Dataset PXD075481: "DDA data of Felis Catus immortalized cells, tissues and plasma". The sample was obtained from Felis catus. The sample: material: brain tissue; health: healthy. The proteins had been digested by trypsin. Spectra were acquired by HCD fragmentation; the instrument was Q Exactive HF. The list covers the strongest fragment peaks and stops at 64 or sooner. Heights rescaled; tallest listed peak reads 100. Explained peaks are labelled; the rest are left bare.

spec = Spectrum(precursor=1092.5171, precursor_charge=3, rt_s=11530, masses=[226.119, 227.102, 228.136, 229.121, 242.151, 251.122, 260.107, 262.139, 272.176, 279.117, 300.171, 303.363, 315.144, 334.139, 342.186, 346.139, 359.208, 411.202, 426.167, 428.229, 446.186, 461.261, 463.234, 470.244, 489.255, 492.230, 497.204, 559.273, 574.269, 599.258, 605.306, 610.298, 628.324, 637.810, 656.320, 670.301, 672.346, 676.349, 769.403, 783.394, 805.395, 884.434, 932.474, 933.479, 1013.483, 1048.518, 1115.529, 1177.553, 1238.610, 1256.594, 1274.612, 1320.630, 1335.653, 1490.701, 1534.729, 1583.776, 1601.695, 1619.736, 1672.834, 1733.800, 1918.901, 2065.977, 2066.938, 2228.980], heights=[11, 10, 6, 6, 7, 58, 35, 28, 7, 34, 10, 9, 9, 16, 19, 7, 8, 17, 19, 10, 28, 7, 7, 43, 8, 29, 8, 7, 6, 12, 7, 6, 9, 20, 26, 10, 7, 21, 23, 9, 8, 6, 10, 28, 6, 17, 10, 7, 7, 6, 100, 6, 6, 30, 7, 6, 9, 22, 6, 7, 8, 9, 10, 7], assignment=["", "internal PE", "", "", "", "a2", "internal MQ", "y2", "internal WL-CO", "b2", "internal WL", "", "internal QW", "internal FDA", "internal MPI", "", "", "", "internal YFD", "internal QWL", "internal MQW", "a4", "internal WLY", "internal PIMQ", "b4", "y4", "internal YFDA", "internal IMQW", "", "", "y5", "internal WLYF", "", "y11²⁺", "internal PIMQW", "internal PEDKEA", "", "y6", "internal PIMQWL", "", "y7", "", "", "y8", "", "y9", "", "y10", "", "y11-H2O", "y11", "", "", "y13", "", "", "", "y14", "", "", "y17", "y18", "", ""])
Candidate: FMPIMQWLYFDALECLPEDKEALTEDK - very high
Modifications: none | Chemical formula: C150H223N31O45S3 | Calculated mass: 3274.5276 Da | Share of listed intensity explained: 77% | Cleavages seen: 15 of 26 | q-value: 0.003 | Protein match: Ubiquitin-like modifier-activating enzyme 1 (UBA1, A0ABI7WAR7) | Protein's organism: Felis catus